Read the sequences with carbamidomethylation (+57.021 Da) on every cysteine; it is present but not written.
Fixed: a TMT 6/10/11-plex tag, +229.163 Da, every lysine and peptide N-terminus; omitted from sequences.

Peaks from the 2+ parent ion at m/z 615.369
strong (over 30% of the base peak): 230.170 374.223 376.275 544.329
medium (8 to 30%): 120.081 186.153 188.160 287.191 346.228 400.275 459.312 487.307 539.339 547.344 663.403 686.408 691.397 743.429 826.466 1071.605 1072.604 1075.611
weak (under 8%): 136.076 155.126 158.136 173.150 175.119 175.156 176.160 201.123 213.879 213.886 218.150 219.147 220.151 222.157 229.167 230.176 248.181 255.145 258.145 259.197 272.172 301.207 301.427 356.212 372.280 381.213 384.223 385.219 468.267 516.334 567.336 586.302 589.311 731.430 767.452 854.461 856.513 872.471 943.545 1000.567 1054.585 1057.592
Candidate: GSLGFYK
P(correct): 0.99
Modified residues: only the fixed ones
Formula: C53[13C]8H94N10[15N]2O14
Theoretical neutral mass: 1228.7222 Da
Bonds covered: 6 of 6
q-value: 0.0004
From protein: Spectrin beta chain (Sptbn2, Q68FG2)
Species: Mus musculus
Stretches of unproven order: none
Fragment matches:
- 120.081: F immonium
- 136.076: Y immonium
- 201.123: internal-SL
- 230.170: tag ion
- 258.145: internal-SLG
- 259.197: a1
- 287.191: b1
- 346.228: a2
- 356.212: b2-H2O
- 374.223: b2
- 376.275: y1
- 459.312: a3
- 487.307: b3
- 516.334: a4
- 539.339: y2
- 544.329: b4
- 663.403: a5
- 686.408: y3
- 691.397: b5
- 743.429: y4
- 826.466: a6
- 854.461: b6
- 856.513: y5
- 943.545: y6

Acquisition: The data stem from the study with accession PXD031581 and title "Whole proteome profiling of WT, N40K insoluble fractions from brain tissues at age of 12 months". The sample material stems from Mus musculus. Proteins were subjected to digestion with trypsin. For these measurements the instrument was Q Exactive HF and fragmentation was done by HCD.